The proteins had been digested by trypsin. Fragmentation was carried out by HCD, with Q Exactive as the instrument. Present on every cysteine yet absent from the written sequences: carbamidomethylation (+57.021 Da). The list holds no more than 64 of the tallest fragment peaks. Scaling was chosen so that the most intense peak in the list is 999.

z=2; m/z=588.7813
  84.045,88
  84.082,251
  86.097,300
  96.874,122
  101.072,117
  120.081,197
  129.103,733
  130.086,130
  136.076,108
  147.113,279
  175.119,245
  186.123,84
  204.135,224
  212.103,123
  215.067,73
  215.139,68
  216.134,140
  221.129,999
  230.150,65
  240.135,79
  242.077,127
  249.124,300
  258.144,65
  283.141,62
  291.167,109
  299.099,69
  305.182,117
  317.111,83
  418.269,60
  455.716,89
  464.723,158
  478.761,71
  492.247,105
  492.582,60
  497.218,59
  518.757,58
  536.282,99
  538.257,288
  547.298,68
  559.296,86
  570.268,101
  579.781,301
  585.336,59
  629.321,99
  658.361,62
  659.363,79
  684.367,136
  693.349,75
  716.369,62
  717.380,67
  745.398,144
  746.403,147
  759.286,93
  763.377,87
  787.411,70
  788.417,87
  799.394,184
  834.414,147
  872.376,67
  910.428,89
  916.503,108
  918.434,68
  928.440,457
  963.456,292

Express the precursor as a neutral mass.
Neutral mass = 2 × (m/z − 1.00728) = 1175.548 Da.

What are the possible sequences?
#1 TFEDHELTGK | confident

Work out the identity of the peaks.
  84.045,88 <Imm-E-H2O>
  84.082,251 <Imm-K-NH3>
  86.097,300 <Imm-L/I>
  96.874,122 <unknown>
  101.072,117 <unknown>
  120.081,197 <Imm-F>
  129.103,733 <y1-H2O>
  130.086,130 <y1-NH3>
  136.076,108 <unknown>
  147.113,279 <y1>
  175.119,245 <unknown>
  186.123,84 <y2-H2O>
  204.135,224 <y2>
  212.103,123 <unknown>
  215.067,73 <unknown>
  215.139,68 <int LT>
  216.134,140 <unknown>
  221.129,999 <a2>
  230.150,65 <unknown>
  240.135,79 <unknown>
  242.077,127 <unknown>
  249.124,300 <b2>
  258.144,65 <unknown>
  283.141,62 <unknown>
  291.167,109 <unknown>
  299.099,69 <unknown>
  305.182,117 <y3>
  317.111,83 <unknown>
  418.269,60 <y4>
  455.716,89 <y8-H2O++>
  464.723,158 <y8++>
  478.761,71 <unknown>
  492.247,105 <unknown>
  492.582,60 <unknown>
  497.218,59 <unknown>
  518.757,58 <unknown>
  536.282,99 <unknown>
  538.257,288 <y9++>
  547.298,68 <unknown>
  559.296,86 <unknown>
  570.268,101 <unknown>
  579.781,301 <prec-H2O++>
  585.336,59 <unknown>
  629.321,99 <unknown>
  658.361,62 <unknown>
  659.363,79 <unknown>
  684.367,136 <y6>
  693.349,75 <unknown>
  716.369,62 <unknown>
  717.380,67 <unknown>
  745.398,144 <unknown>
  746.403,147 <unknown>
  759.286,93 <unknown>
  763.377,87 <unknown>
  787.411,70 <unknown>
  788.417,87 <unknown>
  799.394,184 <y7>
  834.414,147 <unknown>
  872.376,67 <b7>
  910.428,89 <y8-H2O>
  916.503,108 <unknown>
  918.434,68 <unknown>
  928.440,457 <y8>
  963.456,292 <unknown>

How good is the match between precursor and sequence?
The error is +1.9 ppm relative to the theoretical m/z of 588.7802.

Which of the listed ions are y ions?
y1, y2, y3, y4, y6, y7, y8 and y9.

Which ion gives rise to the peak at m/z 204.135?
The identity of the m/z 204.135 peak is y2: the last 2 residues (GK), charge 1+.